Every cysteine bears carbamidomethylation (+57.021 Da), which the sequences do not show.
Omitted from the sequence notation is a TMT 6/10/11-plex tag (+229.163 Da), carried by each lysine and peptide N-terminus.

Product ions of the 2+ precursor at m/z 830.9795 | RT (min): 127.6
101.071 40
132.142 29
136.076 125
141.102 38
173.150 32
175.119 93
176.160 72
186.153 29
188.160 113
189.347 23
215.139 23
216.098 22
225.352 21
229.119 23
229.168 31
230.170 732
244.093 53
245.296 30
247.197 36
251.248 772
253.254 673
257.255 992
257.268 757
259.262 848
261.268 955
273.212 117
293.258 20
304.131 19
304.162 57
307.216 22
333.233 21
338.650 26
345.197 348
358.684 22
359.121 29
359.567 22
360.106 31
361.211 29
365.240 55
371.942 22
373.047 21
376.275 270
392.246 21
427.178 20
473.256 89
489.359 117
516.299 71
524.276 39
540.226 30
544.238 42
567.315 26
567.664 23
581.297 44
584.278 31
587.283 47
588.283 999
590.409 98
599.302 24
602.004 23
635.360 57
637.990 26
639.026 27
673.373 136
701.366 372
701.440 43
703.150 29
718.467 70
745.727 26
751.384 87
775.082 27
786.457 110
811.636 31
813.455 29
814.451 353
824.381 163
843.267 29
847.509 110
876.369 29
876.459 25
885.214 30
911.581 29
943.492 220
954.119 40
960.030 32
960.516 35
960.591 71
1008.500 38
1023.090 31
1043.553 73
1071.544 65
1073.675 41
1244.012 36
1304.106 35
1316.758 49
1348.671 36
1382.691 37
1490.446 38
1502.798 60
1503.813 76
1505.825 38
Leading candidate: DQDLLEQTLK (prob. 0.99)
Mods: only the fixed ones | Chemical formula: C67[13C]8H127N15[15N]2O24 | Calculated monoisotopic mass: 1659.9449 Da | Share of listed intensity explained: 36% | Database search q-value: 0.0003 | Source protein: Dienelactone hydrolase domain-containing protein (MGAL_10B081397, A0A8B6H4D2) | Residues: 502-511 | Stretches of unproven order: none
Annotation: 101.07 Q immonium, 230.17 tag ion, 345.20 b1, 376.28 y1, 473.26 b2, 489.36 y2, 588.28 b3, 590.41 y3, 673.37 a4, 701.37 b4, 701.44 y4-NH3, 718.47 y4, 786.46 a5, 814.45 b5, 847.51 y5, 943.49 b6, 960.59 y6, 1043.55 a7, 1071.54 b7, 1073.68 y7, 1316.76 y9

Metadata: Organism: Mytilus galloprovincialis. The sample: material: oocytes; multiplexed conditions: seawater control, DMSO 1.5 M, ethylene glycol 1.5 M, each cryoprotectant with flash freezing or monitored slow freezing; fraction: 3. The protein sample was treated with trypsin for digestion. The peptides were measured on LTQ Orbitrap Elite.